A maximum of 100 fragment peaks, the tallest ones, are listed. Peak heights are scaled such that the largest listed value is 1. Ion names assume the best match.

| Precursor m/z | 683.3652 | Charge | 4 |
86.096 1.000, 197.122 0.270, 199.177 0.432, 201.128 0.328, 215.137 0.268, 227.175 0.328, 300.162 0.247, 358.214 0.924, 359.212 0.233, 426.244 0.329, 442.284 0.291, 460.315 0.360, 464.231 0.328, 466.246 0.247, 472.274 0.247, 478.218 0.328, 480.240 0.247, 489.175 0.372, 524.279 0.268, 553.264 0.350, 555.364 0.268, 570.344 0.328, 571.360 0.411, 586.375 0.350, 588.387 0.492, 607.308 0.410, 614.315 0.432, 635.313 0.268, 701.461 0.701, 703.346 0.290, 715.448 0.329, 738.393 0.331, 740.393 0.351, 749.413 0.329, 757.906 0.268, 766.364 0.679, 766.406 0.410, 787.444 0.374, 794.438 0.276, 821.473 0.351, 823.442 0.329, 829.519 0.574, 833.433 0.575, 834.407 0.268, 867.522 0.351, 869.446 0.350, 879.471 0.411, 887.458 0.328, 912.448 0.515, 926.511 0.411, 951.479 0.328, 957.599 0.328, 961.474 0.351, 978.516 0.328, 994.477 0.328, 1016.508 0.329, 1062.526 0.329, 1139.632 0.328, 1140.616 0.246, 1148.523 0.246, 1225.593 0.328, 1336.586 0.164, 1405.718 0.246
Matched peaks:
460.315: y4
588.387: y5
701.461: y6
829.519: y7
957.599: y8
926.511: y16++
1139.632: y20++
766.364: b7
879.471: b8
994.477: b9
887.458: b16++
951.479: b17++
571.360: y5-NH3
201.128: a2
86.096: immonium L/I
Best hit: LDSHAELLDATQHTLQQQIQTLVK (prob. 90%)
Modified residues: none; Theoretical neutral mass: 2729.4348 Da; Explained intensity: 30%; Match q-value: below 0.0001; Source protein: Arf-GAP with coiled-coil, ANK repeat and PH domain-containing protein 1 (ACAP1, Q15027); Protein positions: 91-114; Species: Homo sapiens

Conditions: The sample is from Homo sapiens. Sample details: strain: 585A1 induced pluripotent stem cell line; material: cells. The proteins underwent trypsin digestion. Acquisition instrument: TripleTOF 5600.